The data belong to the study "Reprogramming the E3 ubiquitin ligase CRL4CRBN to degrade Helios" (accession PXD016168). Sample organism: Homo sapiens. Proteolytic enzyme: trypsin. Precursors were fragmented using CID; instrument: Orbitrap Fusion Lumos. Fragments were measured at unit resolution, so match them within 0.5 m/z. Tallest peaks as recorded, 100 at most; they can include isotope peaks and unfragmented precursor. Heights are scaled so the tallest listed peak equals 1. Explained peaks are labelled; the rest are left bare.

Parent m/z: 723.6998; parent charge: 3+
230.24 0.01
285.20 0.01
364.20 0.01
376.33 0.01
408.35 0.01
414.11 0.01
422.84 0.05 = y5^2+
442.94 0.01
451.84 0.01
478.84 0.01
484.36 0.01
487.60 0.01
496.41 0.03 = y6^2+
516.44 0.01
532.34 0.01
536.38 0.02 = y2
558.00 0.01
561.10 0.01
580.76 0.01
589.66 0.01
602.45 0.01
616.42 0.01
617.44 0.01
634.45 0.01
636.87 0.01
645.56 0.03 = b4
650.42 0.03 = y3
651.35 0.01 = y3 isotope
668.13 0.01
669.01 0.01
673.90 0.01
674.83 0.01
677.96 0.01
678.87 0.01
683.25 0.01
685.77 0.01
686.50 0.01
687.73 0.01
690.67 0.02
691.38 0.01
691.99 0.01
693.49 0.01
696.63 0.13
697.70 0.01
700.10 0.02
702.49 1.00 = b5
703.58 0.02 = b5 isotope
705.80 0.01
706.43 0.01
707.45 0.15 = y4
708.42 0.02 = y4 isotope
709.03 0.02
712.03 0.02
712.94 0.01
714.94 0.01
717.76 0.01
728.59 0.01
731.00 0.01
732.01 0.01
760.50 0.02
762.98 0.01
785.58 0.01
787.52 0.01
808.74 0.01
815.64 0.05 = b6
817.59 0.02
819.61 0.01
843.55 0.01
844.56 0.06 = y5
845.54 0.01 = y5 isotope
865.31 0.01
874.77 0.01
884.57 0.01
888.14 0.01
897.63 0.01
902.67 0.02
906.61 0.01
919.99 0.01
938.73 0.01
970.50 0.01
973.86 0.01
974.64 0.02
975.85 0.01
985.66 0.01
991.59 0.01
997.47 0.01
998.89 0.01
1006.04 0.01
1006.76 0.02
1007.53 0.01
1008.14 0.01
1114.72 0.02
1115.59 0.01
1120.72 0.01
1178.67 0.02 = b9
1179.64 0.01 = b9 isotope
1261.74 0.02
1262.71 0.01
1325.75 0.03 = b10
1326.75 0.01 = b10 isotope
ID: (tmt)-TSNIGLSM(ox)EFHGNC(cam)K(tmt)
Conf.: 99%
Next best: none found
Mods: a TMT 6/10/11-plex tag on the N-terminus, oxidation on M8, carbamidomethylation on C14 and a TMT 6/10/11-plex tag on K15
Chemical formula: C86[13C]8H151N23[15N]2O29S2
Precursor error: +0.7 ppm
Bond coverage: 8 of 14
Order not fixed by the main ion series: T1-I4, S7-E9, C14-K15